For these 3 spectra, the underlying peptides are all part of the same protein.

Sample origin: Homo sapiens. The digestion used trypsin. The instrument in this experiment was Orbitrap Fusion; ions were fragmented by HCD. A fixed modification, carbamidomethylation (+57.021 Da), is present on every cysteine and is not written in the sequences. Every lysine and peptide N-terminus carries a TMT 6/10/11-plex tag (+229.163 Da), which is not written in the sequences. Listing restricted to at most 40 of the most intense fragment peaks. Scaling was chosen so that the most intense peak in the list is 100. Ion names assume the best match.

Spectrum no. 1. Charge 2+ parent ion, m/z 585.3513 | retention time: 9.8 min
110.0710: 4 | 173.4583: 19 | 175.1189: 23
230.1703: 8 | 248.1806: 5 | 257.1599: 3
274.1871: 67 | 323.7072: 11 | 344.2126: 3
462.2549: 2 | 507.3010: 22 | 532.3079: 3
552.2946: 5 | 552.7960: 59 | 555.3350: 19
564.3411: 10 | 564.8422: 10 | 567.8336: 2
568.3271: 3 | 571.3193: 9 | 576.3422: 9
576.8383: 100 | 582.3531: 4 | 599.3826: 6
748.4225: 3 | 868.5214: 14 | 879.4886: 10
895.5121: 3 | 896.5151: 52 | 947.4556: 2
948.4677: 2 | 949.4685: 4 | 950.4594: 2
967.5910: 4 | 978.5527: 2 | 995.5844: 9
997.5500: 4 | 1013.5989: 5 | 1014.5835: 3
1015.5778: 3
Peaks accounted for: 175.12 y1 +R, 274.19 y2 +V, 571.32 y5 +PAE, 344.21 b1 +N, 599.38 b3 +VR, 896.52 b6 +PAE, 995.58 b7 +V, 257.16 y2-NH3, 582.35 b3-NH3, 879.49 b6-NH3, 978.55 b7-NH3, 868.52 a6, 967.59 a7, 576.34 p-H2O^2, 576.84 p-NH3^2, 230.17 whole tag
Assignment: NVRPAEVR
Certainty: 95%

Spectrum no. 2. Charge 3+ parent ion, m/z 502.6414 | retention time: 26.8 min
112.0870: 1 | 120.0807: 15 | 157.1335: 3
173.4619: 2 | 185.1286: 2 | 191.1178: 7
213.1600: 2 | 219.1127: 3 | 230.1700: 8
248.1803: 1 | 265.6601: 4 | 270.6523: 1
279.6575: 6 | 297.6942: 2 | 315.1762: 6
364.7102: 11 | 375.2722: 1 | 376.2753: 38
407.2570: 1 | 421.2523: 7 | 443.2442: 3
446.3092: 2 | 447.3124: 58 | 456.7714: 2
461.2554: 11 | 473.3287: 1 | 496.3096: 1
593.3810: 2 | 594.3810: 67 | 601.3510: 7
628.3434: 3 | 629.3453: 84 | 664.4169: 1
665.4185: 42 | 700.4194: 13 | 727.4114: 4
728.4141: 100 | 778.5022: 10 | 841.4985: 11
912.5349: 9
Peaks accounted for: 376.28 y1 +K, 447.31 y2 +A, 594.38 y3 +F, 297.69 y3^2, 665.42 y4 +A, 778.50 y5 +L, 461.26 b3 +SGS, 629.35 b5 +PA, 728.41 b6 +V, 841.50 b7 +L, 912.53 b8 +A, 443.24 b3-H2O, 601.35 a5, 700.42 a6, 157.13 LA-CO internal, 185.13 LA internal, 191.12 AF-CO internal, 213.16 VL internal, 219.11 AF internal, 120.08 imm(F), 230.17 whole tag
Assignment: SGSPAVLAFAK
Certainty: 99%

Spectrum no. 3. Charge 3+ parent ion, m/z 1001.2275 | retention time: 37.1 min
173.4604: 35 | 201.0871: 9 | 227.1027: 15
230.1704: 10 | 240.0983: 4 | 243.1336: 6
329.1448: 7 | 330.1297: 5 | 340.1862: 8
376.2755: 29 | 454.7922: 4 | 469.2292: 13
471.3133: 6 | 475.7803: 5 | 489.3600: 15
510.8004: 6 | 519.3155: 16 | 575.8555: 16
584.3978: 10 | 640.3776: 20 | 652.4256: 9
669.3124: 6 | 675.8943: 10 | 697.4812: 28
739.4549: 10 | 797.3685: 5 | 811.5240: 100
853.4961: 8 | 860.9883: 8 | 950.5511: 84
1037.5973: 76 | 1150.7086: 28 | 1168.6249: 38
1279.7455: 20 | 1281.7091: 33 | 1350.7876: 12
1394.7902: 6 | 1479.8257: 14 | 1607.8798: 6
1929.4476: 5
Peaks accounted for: 376.28 y1 +K, 489.36 y2 +I, 652.43 y3 +Y, 739.45 y4 +S, 853.50 y5 +N, 950.55 y6 +P, 475.78 y6^2, 1168.62 y8 +MS, 1281.71 y9 +L, 1394.79 y10 +I, 471.31 b2 +LQ, 584.40 b3 +L, 697.48 b4 +L, 811.52 b5 +N, 1150.71 b8 +PEI, 1279.75 b9 +E, 1350.79 b10 +A, 1479.83 b11 +E, 1607.88 b12 +Q, 201.09 EA internal, 227.10 PE internal, 243.13 EI internal, 329.14 AEQ internal, 330.13 EAE internal, 340.19 PEI internal, 469.23 PEIE internal, 669.31 PEIEAE internal, 230.17 whole tag
Assignment: LQLLNPEIEAEQILMSPNSYIK
Certainty: 99%

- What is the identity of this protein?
  Nuclear pore membrane glycoprotein 210 (NUP210, Q8TEM1).